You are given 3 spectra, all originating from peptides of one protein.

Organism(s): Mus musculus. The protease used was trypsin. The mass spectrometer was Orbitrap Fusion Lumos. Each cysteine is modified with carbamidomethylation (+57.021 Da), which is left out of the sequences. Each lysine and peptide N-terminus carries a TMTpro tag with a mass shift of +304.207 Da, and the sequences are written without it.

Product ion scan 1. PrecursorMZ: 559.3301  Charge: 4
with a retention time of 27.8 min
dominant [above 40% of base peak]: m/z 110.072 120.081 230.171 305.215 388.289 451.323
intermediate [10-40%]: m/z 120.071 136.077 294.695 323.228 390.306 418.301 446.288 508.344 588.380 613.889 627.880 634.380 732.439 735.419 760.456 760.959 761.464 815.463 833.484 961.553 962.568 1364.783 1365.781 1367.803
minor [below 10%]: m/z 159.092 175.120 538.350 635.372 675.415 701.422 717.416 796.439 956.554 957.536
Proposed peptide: LTDTSKFTGSHK 99%
Interpreted peaks: imm H 110.072, imm F 120.081, y2²⁺ 294.695, whole tag 305.215, a1 390.306, b1 418.301, y1 451.323, y2 588.380, b6²⁺ 627.880, b3 634.380, y3 675.415, b7²⁺ 701.422, b4-H2O 717.416, y4 732.439, b4 735.419, y5-H2O 815.463, y5 833.484

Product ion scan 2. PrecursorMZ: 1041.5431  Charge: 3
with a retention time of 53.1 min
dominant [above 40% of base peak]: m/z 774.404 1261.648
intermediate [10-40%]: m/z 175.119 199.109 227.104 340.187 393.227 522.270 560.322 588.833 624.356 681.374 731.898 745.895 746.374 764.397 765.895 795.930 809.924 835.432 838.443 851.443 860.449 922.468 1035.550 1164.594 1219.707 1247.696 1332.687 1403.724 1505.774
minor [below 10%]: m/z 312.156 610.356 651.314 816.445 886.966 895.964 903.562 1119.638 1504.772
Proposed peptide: RLSLESEGANEGATAAPELSALEEAFR 99%
Interpreted peaks: y1 175.119, internal PE-CO 199.109, internal PE 227.104, internal PEL 340.187, y3 393.227, y4 522.270, b7²⁺ 560.322, b8²⁺ 588.833, b9²⁺ 624.356, y5 651.314, b10²⁺ 681.374, b11²⁺ 745.895, y6 764.397, b12-NH3²⁺ 765.895, b12²⁺ 774.404, b13²⁺ 809.924, y7 835.432, b14-H2O²⁺ 851.443, b14²⁺ 860.449, b15-H2O²⁺ 886.966, b15²⁺ 895.964, b5 903.562, y8 922.468, y9 1035.550, b7 1119.638, y10 1164.594, a9 1219.707, b9 1247.696, y11 1261.648, y12 1332.687, y13 1403.724, y14 1504.772, y14 iso1 1505.774

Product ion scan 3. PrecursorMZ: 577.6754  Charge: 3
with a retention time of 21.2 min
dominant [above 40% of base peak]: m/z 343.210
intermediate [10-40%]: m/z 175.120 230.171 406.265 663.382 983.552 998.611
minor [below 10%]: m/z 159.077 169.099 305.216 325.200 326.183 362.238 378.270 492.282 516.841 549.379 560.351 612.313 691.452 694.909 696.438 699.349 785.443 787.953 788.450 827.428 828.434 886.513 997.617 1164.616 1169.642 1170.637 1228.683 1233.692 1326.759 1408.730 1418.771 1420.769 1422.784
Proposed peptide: TPPKSPGDPAR 99%
Interpreted peaks: internal PA 169.099, y1 175.120, whole tag 305.216, y3-H2O 325.200, y3-NH3 326.183, y3 343.210, a1 378.270, b1 406.265, b4²⁺ 516.841, y6 612.313, y10²⁺ 663.382, b8²⁺ 694.909, y7 699.349

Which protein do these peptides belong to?
Tubulin polymerization-promoting protein (Tppp, Q7TQD2).

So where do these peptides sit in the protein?
TPPKSPGDPAR (15-25), RLSLESEGANEGATAAPELSALEEAFR (29-55), LTDTSKFTGSHK (165-176).

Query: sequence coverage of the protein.
Residues covered: 50; residues in the protein: 218; coverage: 23%.